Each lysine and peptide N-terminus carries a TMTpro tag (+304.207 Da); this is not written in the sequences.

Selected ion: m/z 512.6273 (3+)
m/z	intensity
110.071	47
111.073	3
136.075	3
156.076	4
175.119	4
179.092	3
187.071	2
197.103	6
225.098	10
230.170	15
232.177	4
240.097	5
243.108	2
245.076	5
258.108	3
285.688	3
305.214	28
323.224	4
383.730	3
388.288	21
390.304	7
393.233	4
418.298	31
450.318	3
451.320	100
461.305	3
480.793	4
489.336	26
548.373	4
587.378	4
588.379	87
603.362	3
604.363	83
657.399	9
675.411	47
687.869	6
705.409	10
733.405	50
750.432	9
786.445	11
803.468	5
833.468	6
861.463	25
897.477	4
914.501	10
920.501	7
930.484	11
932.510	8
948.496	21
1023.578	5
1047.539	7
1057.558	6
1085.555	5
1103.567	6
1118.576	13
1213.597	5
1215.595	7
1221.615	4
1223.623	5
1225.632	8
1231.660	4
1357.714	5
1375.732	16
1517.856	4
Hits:
* LADEQSHK (99%)
Modifications: only the fixed ones
Theoretical neutral mass: 1534.8601 Da
Intensity explained: 80%
Species: Mus musculus
Measured neutral mass: 1534.860 Da
Residues the ladder does not order: none
Fragment assignments:
110.071	47	imm. H
111.073	3	imm. H iso1
136.075	3	?
156.076	4	?
175.119	4	?
179.092	3	?
187.071	2	internal-AD
197.103	6	internal-SH-CO
225.098	10	internal-SH
230.170	15	?
232.177	4	?
240.097	5	internal-EQ-H2O
243.108	2	?
245.076	5	internal-DE
258.108	3	internal-EQ
285.688	3	?
305.214	28	tag ion
323.224	4	?
383.730	3	?
388.288	21	?
390.304	7	a1
393.233	4	y4-H2O^2
418.298	31	b1
450.318	3	?
451.320	100	y1
461.305	3	?
480.793	4	?
489.336	26	b2
548.373	4	?
587.378	4	?
588.379	87	y2
603.362	3	?
604.363	83	b3
657.399	9	y3-H2O
675.411	47	y3
687.869	6	?
705.409	10	a4
733.405	50	b4
750.432	9	?
786.445	11	y4-NH3
803.468	5	y4
833.468	6	a5
861.463	25	b5
897.477	4	?
914.501	10	y5-H2O
920.501	7	a6
930.484	11	b6-H2O
932.510	8	y5
948.496	21	b6
1023.578	5	?
1047.539	7	y6
1057.558	6	a7
1085.555	5	b7
1103.567	6	?
1118.576	13	y7
1213.597	5	?
1215.595	7	?
1221.615	4	?
1223.623	5	?
1225.632	8	?
1231.660	4	?
1357.714	5	?
1375.732	16	?
1517.856	4	?

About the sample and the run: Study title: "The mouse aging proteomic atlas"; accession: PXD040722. Source species: Mus musculus. Experimental condition: strain: C57BL/6J; genotype: wild type; mixed in run: ages 6, 15, 24 and 30 months. Proteins were digested with trypsin. What were the spectra measured on? Orbitrap Fusion Lumos.